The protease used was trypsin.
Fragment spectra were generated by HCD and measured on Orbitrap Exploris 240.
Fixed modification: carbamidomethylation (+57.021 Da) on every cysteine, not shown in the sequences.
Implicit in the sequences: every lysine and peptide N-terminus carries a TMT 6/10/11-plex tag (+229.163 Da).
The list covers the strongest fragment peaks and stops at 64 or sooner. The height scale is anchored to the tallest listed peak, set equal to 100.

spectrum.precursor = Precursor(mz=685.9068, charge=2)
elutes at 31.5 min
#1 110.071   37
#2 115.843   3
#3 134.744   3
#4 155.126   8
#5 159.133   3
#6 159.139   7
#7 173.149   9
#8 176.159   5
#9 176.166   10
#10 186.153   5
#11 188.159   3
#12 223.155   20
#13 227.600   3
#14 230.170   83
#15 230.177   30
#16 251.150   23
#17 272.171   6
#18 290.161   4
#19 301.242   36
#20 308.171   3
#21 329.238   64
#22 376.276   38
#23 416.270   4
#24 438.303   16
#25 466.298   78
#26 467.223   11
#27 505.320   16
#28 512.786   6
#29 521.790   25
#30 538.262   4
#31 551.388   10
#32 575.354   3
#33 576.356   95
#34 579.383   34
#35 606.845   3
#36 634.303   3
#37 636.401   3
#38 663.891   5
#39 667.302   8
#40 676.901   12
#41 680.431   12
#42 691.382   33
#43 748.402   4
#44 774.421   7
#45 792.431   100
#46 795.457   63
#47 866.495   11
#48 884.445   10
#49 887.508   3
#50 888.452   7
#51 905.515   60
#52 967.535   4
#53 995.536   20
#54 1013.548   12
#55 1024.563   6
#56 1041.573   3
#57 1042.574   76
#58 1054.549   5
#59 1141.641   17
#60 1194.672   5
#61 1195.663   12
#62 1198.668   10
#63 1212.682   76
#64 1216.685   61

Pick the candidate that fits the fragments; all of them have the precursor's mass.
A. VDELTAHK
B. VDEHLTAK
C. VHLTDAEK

VHLTDAEK, option C. Matched b and y fragment ions: 5 for A, 5 for B and 15 for C.

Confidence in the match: 99%
Matched peaks: y1+ 376.276 | y2+ 505.320 | y3+ 576.356 | y4+ 691.382 | y5+ 792.431 | y6+ 905.515 | y7+ 1042.574 | y7++ 521.790 | b1+ 329.238 | b2+ 466.298 | b3+ 579.383 | b4+ 680.431 | b5+ 795.457 | b6+ 866.495 | b7+ 995.536 | y5-H2O+ 774.421 | y6-H2O+ 887.508 | y7-H2O+ 1024.563 | y7-H2O++ 512.786 | a1+ 301.242 | a2+ 438.303 | a3+ 551.388 | p-H2O++ 676.901 | HL-CO internal 223.155 | HL internal 251.150 | HLTD internal 467.223 | immonium H 110.071 | tag ion 230.170